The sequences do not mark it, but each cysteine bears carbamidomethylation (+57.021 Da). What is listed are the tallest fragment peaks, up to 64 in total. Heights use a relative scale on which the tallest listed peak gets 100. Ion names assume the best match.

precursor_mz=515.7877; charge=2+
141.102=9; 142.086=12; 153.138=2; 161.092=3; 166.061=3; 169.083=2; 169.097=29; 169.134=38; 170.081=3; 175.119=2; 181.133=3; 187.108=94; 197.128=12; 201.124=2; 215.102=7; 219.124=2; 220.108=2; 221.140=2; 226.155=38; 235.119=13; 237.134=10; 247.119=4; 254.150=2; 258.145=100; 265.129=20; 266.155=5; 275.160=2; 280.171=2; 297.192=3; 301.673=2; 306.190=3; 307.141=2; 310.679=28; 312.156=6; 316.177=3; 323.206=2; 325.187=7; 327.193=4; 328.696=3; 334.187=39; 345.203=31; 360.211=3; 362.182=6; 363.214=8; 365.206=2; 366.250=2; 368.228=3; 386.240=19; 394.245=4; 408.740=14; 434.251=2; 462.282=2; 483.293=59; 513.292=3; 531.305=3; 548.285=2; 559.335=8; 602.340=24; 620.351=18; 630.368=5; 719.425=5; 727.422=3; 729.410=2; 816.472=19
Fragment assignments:
161.092 y2
258.145 y3
386.240 y4
483.293 y5
620.351 y6
310.679 y6++
719.425 y7
360.211 y7++
816.472 y8
408.740 y8++
215.102 b2
312.156 b3
548.285 b5
368.228 y4-H2O
187.108 a2
141.102 int. PA-CO
169.097 int. PA
169.134 int. VP-CO
197.128 int. VP
226.155 int. PK
235.119 int. HP
237.134 int. VH
297.192 int. KPA
323.206 int. PKP
334.187 int. PVH
363.214 int. HPK
394.245 int. PKPA
462.282 int. VHPK
559.335 int. PVHPK
Rank 1: DVPVHPKPAA
Posterior probability: 99%
Also possible: -
Modifications: none | Elemental formula: C47H75N13O13 | Precursor mass error: +0.1 ppm | Intensity explained: 77% | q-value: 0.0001 | Observed mass: 1029.561 Da | Residues whose order the peaks leave open: D1-V2

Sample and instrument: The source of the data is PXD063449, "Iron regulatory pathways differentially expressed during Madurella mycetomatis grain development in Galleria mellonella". Sample species: Madurella mycetomatis. Sample conditions: strain: MM55; material: mycelia; treatment: iron limitation; time: 7 days; medium: iron-deplete yeast nitrogen base with glucose and glutamine, pH 6.5; extract: SDS lysate, FASP tryptic digest. Peptides were generated by digestion with trypsin. Mass spectrometer Q Exactive, fragmentation HCD.